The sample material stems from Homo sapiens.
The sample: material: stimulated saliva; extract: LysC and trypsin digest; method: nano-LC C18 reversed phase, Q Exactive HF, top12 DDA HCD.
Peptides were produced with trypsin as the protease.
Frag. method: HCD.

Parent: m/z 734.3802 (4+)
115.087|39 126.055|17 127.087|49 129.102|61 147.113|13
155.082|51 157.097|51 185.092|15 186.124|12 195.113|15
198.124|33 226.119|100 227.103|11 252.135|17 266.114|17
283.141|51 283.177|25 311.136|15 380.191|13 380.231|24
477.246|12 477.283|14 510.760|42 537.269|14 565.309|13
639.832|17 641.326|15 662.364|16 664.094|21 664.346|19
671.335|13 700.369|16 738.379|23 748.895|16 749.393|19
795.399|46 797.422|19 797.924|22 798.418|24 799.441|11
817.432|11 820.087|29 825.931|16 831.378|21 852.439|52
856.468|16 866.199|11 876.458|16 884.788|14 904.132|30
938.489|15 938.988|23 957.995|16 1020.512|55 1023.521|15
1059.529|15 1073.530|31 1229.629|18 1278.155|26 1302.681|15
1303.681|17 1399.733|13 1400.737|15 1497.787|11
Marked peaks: y1 +K at 147.11, y6 at 641.33, y7 +P at 738.38, y8 +G at 795.40, y10 +PQ at 1020.51, y10^2 at 510.76, y13 +PGK at 1302.68, y14 +P at 1399.73, y14^2 at 700.37, y15^2 +P at 748.90, y16^2 +P at 797.42, y17^2 +G at 825.93, y19^2 +PQ at 938.49, y25^2 at 1229.63, y25^3 at 820.09, y26^2 +P at 1278.16, y26^3 at 852.44, y27^3 +P at 884.79, b2 +PQ at 226.12, b3 +G at 283.14, b4 +P at 380.19, b5 +P at 477.25, b11 at 1059.53, b14^2 +PQG at 671.34, b20^2 at 958.00, y1-H2O at 129.10, b3-NH3 at 266.11, a2 at 198.12, int GP-CO at 127.09, int GP at 155.08, int GK at 186.12, int PP at 195.11, int GPP at 252.14, int PGK at 283.18, int PPGK at 380.23, int PPPGK at 477.28, int PGKPQG at 565.31, y15^2 iso1 at 749.39, y16^2 iso1 at 797.92, y19^2 iso1 at 938.99, y13 iso1 at 1303.68, y14 iso1 at 1400.74
Best hit: PQGPPPQGGN(+0.98)KPQGPPPPGKPQGPPPQGDK - 0.55; else PQGPPPQ(+0.98)GGNKPQGPPPPGKPQGPPPQGDK - 0.35; else PQGPPPQGGNKPQ(+0.98)GPPPPGKPQGPPPQGDK - 0.05
The peaks do not settle the modification site.